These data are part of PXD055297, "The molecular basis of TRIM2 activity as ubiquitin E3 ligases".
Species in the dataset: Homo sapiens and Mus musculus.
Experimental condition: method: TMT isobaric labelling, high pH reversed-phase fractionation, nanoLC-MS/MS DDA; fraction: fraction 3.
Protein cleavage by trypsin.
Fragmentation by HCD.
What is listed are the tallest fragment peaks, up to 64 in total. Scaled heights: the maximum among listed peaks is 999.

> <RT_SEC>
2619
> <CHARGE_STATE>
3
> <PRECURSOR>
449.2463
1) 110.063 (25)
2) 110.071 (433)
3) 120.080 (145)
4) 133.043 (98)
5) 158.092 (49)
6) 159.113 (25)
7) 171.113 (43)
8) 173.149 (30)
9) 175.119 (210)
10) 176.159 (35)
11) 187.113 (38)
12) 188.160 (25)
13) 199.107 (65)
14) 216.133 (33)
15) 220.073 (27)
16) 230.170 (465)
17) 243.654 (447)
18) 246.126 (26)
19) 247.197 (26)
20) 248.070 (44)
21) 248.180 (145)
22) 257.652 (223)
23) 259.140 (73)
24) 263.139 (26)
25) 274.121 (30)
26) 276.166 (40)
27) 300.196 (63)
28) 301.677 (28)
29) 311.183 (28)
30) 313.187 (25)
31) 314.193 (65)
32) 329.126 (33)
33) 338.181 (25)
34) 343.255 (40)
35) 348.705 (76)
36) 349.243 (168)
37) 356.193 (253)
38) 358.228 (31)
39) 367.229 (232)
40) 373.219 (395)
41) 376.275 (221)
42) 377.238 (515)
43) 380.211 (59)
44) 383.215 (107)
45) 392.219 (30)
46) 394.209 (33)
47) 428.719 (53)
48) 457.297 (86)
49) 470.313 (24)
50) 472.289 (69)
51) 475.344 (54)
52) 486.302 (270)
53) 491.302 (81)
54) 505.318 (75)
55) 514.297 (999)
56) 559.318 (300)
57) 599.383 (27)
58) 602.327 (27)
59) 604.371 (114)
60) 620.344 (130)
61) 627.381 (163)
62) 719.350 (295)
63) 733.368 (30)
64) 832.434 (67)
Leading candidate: [TMT6plex]-FHLC[Carbamidomethyl]SVPTR
Conf.: 99%
Modifications: a TMT 6/10/11-plex tag on the N-terminus and carbamidomethylation on C4; Formula: C57[13C]4H97N16[15N]O15S; Calculated monoisotopic mass: 1344.7175 Da; Error: -0.3 ppm; Share of listed intensity explained: 70%; Cleavages seen: 8 of 8; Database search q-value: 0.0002; Observed mass: 1344.717 Da; Residues whose order the peaks leave open: none
Annotation:
514.297  b2
377.238  b1
230.170  whole tag
110.071  H immonium
373.219  y3
559.318  y5
719.350  y6
486.302  a2
356.193  y3-NH3
257.652  b2(2+)
175.119  y1
349.243  a1
627.381  b3
120.080  F immonium
133.043  C(cam) immonium
259.140  y2-NH3
472.289  y4
832.434  y7
314.193  b3(2+)
199.107  PT internal
428.719  b5-H2O(2+)
158.092  y1-NH3
248.070  C[Carbamidomethyl]S internal
171.113  PT-CO internal
276.166  y2
187.113  y3(2+)
394.209  b4(2+)
274.121  LC[Carbamidomethyl] internal
220.073  C[Carbamidomethyl]S-CO internal
599.383  a3
246.126  LC[Carbamidomethyl]-CO internal